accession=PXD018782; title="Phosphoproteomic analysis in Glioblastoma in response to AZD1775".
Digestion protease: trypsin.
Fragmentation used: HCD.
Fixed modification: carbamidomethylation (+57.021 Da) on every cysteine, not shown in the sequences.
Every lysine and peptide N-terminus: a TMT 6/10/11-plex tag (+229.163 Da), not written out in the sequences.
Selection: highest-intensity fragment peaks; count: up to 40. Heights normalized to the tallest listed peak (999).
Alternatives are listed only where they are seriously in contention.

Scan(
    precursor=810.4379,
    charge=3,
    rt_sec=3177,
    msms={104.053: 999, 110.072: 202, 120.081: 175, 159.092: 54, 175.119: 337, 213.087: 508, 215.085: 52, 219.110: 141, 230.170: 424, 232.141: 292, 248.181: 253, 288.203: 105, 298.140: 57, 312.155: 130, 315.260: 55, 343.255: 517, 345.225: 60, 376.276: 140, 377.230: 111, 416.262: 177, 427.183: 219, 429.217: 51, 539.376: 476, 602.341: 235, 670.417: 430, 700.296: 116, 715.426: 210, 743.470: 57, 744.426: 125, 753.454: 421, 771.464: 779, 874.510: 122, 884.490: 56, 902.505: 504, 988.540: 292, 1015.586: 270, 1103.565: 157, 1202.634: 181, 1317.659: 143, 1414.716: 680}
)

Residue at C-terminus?
Arginine, written R.

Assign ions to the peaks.
y1	175.12
y2	232.14
y3	345.23
y4	416.26
y5	602.34
y6	715.43
y8	988.54
y9	1103.57
y10	1202.63
y11	1317.66
y12	1414.72
b1	343.26
b3	539.38
b4	670.42
b5	771.46
b6	902.51
b7	1015.59
b5-H2O	753.45
b6-H2O	884.49
a1	315.26
a5	743.47
a6	874.51
internal PD	213.09
internal PDV	312.16
internal PDVD	427.18
internal PVMT	429.22
internal PDVDCL	700.30
imm(M)	104.05
imm(W)	159.09
intact tag	230.17

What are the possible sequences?
LPVMTMIPDVDCLLWAIGR 0.99

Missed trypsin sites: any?
There are none.